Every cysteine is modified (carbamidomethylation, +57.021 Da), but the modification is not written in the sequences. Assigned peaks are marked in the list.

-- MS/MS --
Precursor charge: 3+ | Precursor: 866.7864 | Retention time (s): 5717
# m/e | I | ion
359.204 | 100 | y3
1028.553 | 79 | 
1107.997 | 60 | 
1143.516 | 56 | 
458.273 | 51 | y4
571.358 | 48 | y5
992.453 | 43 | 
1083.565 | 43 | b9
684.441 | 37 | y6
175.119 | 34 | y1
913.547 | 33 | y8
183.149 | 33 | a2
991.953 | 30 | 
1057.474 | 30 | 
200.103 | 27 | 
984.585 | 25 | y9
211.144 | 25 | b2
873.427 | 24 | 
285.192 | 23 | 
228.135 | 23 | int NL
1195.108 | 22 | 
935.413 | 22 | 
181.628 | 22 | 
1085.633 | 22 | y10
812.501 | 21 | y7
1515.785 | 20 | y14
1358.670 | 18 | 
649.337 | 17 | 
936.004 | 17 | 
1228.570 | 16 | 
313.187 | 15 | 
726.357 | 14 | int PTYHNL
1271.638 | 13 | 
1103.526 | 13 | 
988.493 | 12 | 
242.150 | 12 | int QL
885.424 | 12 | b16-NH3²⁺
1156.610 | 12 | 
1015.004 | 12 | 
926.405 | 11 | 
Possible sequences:
#1 PLPTYHNLFPDSMTATQLLVPSR, 0.99
PTMs: none | Formula: C118H184N30O34S | From protein: RNA-binding protein 39 (Rbm39, A0A8C2M6K8) | Position in protein: 507-529 | Organism: Cricetulus griseus | Observed mass: 2597.337 Da | Termini: one end was not made by the enzyme | Order taken from the database: P1-L2, P3-F9, P10-M13, P21-S22

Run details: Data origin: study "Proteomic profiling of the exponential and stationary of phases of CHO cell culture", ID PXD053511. Species sampled: Cricetulus griseus. Conditions of this sample: strain: CHO-K1GS (non-antibody producing); material: cell pellet; medium: CD FortiCHO with 4 mM L-glutamine; treatment: cycloheximide before harvest; dose: 100 µg/ml for 5 min; time: 96 h (exponential phase). Proteolytic enzyme: trypsin. Mass spectrometer: Orbitrap Eclipse. Fragmentation method: HCD.